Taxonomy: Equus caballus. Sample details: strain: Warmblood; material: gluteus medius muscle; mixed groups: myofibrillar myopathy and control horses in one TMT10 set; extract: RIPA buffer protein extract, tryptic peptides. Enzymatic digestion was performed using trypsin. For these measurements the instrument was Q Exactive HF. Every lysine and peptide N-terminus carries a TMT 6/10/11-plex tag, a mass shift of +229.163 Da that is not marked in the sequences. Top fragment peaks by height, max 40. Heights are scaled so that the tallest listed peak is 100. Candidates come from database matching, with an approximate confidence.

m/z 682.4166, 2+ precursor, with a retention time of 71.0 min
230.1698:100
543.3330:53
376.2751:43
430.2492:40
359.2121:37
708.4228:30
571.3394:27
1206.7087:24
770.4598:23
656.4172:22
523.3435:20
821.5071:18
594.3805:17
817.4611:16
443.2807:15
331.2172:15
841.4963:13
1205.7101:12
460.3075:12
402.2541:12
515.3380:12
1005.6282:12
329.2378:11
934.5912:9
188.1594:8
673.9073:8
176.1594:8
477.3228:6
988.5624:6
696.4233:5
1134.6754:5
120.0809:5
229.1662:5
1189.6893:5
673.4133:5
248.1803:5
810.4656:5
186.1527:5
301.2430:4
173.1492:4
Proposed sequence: EALINAFK (confidence 0.99)
Elemental formula: C58[13C]8H108N12[15N]2O16 | Monoisotopic mass: 1362.8277 Da | Mass error: -6.6 ppm | Intensity explained: 73% | Bonds covered: 7 of 7 | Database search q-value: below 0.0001 | Protein match: [Pyruvate dehydrogenase [acetyl-transferring]]-phosphatase 1, mitochondrial (PDP1, A0A5F5PN82) | Taxon: Equus caballus
Peak identities:
376.2751  y_1 +K
523.3435  y_2 +F
594.3805  y_3 +A
708.4228  y_4 +N
821.5071  y_5 +I
934.5912  y_6 +L
1005.6282  y_7 +A
359.2121  b_1 +E
430.2492  b_2 +A
543.3330  b_3 +L
656.4172  b_4 +I
770.4598  b_5 +N
841.4963  b_6 +A
988.5624  b_7 +F
331.2172  a_1
402.2541  a_2
515.3380  a_3
673.4133  p-H2O++
673.9073  p-NH3++
120.0809  Imm-F
230.1698  cleaved tag